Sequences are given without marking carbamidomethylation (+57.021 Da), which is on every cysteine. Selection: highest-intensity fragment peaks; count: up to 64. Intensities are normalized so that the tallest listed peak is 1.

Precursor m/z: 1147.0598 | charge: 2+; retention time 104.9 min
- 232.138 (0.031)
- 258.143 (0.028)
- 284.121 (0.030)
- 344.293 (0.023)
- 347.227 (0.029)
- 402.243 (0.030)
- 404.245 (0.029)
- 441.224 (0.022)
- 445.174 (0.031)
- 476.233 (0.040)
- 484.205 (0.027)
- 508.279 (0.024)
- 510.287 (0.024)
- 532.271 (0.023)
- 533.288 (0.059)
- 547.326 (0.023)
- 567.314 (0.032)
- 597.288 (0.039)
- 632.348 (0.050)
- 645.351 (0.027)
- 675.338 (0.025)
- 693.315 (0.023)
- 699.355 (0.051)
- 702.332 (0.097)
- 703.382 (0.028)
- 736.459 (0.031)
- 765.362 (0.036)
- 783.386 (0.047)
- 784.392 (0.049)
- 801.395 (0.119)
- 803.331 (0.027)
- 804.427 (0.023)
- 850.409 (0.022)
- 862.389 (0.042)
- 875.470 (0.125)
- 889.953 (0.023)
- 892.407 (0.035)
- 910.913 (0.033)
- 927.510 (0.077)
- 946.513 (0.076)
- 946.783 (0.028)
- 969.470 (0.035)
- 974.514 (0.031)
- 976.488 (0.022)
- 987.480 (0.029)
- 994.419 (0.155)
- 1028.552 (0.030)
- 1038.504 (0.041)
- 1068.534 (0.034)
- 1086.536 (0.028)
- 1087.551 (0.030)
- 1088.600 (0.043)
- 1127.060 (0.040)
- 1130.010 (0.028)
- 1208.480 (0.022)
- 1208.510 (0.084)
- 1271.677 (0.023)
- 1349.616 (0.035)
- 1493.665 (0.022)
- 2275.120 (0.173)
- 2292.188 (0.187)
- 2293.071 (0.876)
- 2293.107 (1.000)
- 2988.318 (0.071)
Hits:
- AFLEVNEEGSEAAAATAVMAVGR (prob. 0.90)
Calculated mass: 2292.1056 Da
Matched intensity: 34%
Neutral mass: 2292.105 Da
Residues the ladder does not order: A1-E11, A20-V21, G22-R23
What each peak is: 232.138 is y(2), 402.243 is y(4), 533.288 is y(5), 632.348 is y(6), 703.382 is y(7), 804.427 is y(8), 875.470 is y(9), 946.513 is y(10), 1088.600 is y(12), 801.395 is y(17)-H2O 2+, 2293.107 is prec
Likely interfering peptide: GDIITDSVWVDVDDACEGTVK (2+), giving 347.227 is y(3), 404.245 is y(4), 693.315 is y(6), 1086.536 is b(10)

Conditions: Proteolysis: trypsin. The instrument was timsTOF Pro.